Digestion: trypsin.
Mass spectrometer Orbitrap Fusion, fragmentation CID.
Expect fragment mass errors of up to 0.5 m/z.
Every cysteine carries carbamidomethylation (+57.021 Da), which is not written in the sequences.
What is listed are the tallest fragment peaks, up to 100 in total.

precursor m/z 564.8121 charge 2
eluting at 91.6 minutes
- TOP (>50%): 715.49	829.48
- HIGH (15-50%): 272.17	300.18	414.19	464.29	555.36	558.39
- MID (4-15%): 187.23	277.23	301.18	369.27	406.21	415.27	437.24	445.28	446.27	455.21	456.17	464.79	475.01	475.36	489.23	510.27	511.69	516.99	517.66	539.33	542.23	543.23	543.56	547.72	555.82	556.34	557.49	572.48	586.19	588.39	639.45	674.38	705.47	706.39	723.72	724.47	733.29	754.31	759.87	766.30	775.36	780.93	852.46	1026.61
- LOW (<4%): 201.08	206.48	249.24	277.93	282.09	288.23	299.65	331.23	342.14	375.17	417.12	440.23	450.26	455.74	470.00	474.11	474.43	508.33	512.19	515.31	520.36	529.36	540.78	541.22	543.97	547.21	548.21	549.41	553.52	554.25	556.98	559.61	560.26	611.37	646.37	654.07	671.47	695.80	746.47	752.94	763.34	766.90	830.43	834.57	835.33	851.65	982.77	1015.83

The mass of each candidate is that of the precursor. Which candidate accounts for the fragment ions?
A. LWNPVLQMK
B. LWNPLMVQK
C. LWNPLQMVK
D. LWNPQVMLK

Pick A, LWNPVLQMK. Matched fragment ions of the b and y series: 12 for A, 9 for B, 9 for C and 10 for D.

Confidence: 99%
Identified fragments: 406.21 = y3, 715.49 = y6, 829.48 = y7, 300.18 = b2, 414.19 = b3, 705.47 = b6-H2O, 706.39 = b6-NH3, 834.57 = b7-NH3, 272.17 = a2, 555.82 = precursor-H2O^2, 830.43 = y7+i